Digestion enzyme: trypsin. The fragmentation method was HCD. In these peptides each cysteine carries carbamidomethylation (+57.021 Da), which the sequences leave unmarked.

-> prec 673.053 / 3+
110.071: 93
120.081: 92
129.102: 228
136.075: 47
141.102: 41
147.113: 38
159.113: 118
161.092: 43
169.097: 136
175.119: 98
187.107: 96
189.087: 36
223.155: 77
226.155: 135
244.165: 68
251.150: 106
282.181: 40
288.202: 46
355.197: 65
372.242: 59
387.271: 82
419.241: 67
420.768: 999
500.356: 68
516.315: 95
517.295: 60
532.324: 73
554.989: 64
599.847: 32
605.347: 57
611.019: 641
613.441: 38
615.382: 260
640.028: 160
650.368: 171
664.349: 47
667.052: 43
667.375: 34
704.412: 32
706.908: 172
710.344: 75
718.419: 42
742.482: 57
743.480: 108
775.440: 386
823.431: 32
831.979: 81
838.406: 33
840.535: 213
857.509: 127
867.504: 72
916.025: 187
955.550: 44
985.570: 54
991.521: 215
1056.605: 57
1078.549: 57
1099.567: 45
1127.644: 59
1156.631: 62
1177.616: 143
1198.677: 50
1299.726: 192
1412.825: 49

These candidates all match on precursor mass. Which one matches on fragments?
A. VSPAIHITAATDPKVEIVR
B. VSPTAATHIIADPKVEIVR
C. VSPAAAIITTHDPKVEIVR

Choice A (VSPAIHITAATDPKVEIVR). Looking at matched b and y ions, we get 26 for A, 13 for B and 16 for C.

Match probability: 99%
Assigned peaks: 175.12 -> y(1), 387.27 -> y(3), 516.32 -> y(4), 615.38 -> y(5), 743.48 -> y(6), 372.24 -> y(6)^2, 840.54 -> y(7), 420.77 -> y(7)^2, 955.55 -> y(8), 1056.61 -> y(9), 1127.64 -> y(10), 1198.68 -> y(11), 599.85 -> y(11)^2, 1299.73 -> y(12), 650.37 -> y(12)^2, 1412.83 -> y(13), 706.91 -> y(13)^2, 775.44 -> y(14)^2, 831.98 -> y(15)^2, 867.50 -> y(16)^2, 916.03 -> y(17)^2, 611.02 -> y(17)^3, 640.03 -> y(18)^3, 187.11 -> b(2), 355.20 -> b(4), 605.35 -> b(6), 718.42 -> b(7), 1177.62 -> b(12), 169.10 -> b(2)-H2O, 159.11 -> a(2), 667.05 -> precursor-H2O^3, 667.38 -> precursor-NH3^3, 223.16 -> internal-IH-CO, 226.16 -> internal-PK, 251.15 -> internal-IH, 282.18 -> internal-PAI, 419.24 -> internal-PAIH, 532.32 -> internal-PAIHI, 110.07 -> H immonium